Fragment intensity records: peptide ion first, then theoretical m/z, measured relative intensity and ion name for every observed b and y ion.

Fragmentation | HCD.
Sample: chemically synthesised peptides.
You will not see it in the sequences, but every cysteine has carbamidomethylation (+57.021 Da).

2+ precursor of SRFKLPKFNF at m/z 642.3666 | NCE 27
166.086|1000 y(1)
280.129|67 y(2)
429.271|88 b(7)++
502.806|284 b(8)++
559.827|436 b(9)++
632.388|356 b(5)
652.345|211 y(5)
765.429|134 y(6)
857.536|169 b(7)
1004.604|93 b(8)

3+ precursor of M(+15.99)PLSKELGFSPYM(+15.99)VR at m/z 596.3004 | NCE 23
175.119|99 y(1)
245.095|83 b(2)
341.173|571 y(5)++
358.180|99 b(3)
384.689|386 y(6)++
408.220|81 b(7)++
421.223|28 y(3)
436.731|46 b(8)++
458.223|30 y(7)++
510.265|213 b(9)++
543.276|143 y(9)++
553.781|500 b(10)++
584.286|387 y(4)
602.308|44 b(11)++
671.845|76 y(11)++
681.339|1000 y(5)
683.839|34 b(12)++
702.349|41 b(6)
715.361|721 y(12)++
757.357|33 b(13)++
768.371|322 y(6)
771.903|198 y(13)++
806.891|32 b(14)++
815.433|63 b(7)
820.429|228 y(14)++
872.455|63 b(8)
915.439|41 y(7)
972.461|69 y(8)
1019.523|77 b(9)
1106.555|64 b(10)

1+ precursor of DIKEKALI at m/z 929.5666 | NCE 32
229.118|137 b(2)
357.213|239 b(3)
444.318|595 y(4)
486.256|1000 b(4)
573.361|302 y(5)
614.351|407 b(5)
685.388|931 b(6)
701.456|236 y(6)
798.472|852 b(7)
814.540|118 y(7)

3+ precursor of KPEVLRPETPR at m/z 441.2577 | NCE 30
175.119|14 y(1)
226.155|18 b(2)
272.172|8 y(2)
300.161|6 y(5)++
355.198|6 b(3)
373.219|23 y(3)
434.754|15 y(7)++
454.266|8 b(4)
484.288|75 y(8)++
525.801|3 b(9)++
548.809|153 y(9)++
597.336|1000 y(10)++
599.315|40 y(5)

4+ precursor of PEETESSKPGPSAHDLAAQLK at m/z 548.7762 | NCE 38
147.113|679 y(1)
227.103|862 b(2)
260.197|492 y(2)
299.171|35 y(8)+++
356.145|627 b(3)
388.255|110 y(3)
435.570|220 y(13)+++
448.253|278 y(8)++
457.193|263 b(4)
459.293|218 y(4)
478.268|31 y(14)+++
478.888|32 b(14)+++
483.772|32 y(9)++
493.227|107 b(9)++
517.230|316 b(15)+++
527.288|67 y(10)++
530.330|330 y(5)
536.290|39 y(16)+++
554.925|125 b(16)+++
575.814|525 y(11)++
578.604|88 b(17)+++
586.235|200 b(5)
604.325|497 y(12)++
643.414|368 y(6)
652.852|1000 y(13)++
673.268|79 b(6)
758.441|471 y(7)
760.415|74 y(15)++
775.342|141 b(15)++
803.931|108 y(16)++
867.402|42 b(17)++
888.395|55 b(8)
895.500|212 y(8)
966.537|78 y(9)
1053.569|78 y(10)
1207.643|41 y(12)
1304.696|146 y(13)

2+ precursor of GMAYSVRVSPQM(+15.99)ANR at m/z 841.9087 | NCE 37
175.119|1000 y(1)
189.069|753 b(2)
260.106|798 b(3)
289.162|126 y(2)
360.199|156 y(3)
765.371|447 b(7)
864.440|126 b(8)
951.472|624 b(9)
1176.583|344 b(11)

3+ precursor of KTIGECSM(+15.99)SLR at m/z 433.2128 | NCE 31
175.119|382 y(1)
230.150|103 b(2)
261.639|26 y(4)++
265.153|27 b(5)++
288.203|164 y(2)
305.155|55 y(5)++
343.234|164 b(3)
375.235|1000 y(3)
385.170|90 y(6)++
400.255|182 b(4)
522.270|433 y(4)
529.298|458 b(5)
609.302|500 y(5)
689.329|92 b(6)
769.333|120 y(6)
776.361|75 b(7)
955.397|69 y(8)

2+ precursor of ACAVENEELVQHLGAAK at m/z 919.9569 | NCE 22
218.150|236 y(2)
232.075|240 b(2)
289.187|305 y(3)
303.112|646 b(3)
346.208|906 y(4)
402.181|540 b(4)
459.293|334 y(5)
531.223|503 b(5)
596.352|579 y(6)
719.370|482 y(13)++
724.410|1000 y(7)
768.904|566 y(14)++
775.867|290 b(14)++
804.423|757 y(15)++
811.386|275 b(15)++
823.478|667 y(8)
846.904|224 b(16)++
884.438|384 y(16)++
903.351|254 b(8)
936.562|492 y(9)
1016.435|353 b(9)
1065.605|707 y(10)
1115.504|374 b(10)
1308.691|902 y(12)
1380.621|356 b(12)
1437.733|727 y(13)
1493.705|588 b(13)